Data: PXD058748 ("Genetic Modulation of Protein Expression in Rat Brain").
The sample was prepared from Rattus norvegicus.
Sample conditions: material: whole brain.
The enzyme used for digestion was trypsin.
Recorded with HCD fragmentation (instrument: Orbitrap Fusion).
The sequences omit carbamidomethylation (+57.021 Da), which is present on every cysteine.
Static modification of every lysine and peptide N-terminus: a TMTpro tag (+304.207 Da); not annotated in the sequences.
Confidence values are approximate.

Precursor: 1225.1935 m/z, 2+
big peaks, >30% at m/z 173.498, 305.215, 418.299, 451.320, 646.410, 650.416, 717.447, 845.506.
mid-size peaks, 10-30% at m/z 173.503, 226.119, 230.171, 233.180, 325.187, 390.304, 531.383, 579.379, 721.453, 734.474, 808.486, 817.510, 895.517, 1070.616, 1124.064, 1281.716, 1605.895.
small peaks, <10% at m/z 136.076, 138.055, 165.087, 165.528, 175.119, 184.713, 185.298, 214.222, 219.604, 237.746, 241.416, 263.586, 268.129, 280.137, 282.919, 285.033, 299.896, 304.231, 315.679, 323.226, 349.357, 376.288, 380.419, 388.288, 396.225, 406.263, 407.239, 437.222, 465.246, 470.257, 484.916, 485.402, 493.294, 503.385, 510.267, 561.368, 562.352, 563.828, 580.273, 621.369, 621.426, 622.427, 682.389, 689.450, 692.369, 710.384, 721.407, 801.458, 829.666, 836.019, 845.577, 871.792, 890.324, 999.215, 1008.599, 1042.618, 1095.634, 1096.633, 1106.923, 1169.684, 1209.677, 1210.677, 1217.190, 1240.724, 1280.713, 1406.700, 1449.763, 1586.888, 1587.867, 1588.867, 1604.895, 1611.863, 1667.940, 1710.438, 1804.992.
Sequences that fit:
  LLDAQPQVANSLSSAAQK (0.99)
Chemical formula: C94[13C]14H183N25[15N]4O34 | Calculated monoisotopic mass: 2448.3833 Da | Precursor mass error: -4.4 ppm | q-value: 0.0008 | Neutral mass: 2448.372 Da
Peak identities: 451.32 [y_1], 579.38 [y_2], 650.42 [y_3], 721.45 [y_4], 808.49 [y_5], 895.52 [y_6], 1008.60 [y_7], 1095.63 [y_8], 1209.68 [y_9], 1280.71 [y_10], 1604.90 [y_13], 418.30 [b_1], 531.38 [b_2], 646.41 [b_3], 717.45 [b_4], 845.51 [b_5], 1070.62 [b_7], 1169.68 [b_8], 1240.72 [b_9], 561.37 [y_2-H2O], 562.35 [y_2-NH3], 1586.89 [y_13-H2O], 1587.87 [y_13-NH3], 390.30 [a_1], 503.39 [a_2], 689.45 [a_4], 817.51 [a_5], 1042.62 [a_7], 226.12 [int(QP)], 325.19 [int(PQV)], 396.23 [int(PQVA)], 510.27 [int(PQVAN)], 305.22 [tag ion], 1096.63 [y_8 13C], 1210.68 [y_9 13C], 1281.72 [y_10 13C], 1588.87 [y_13-NH3 13C]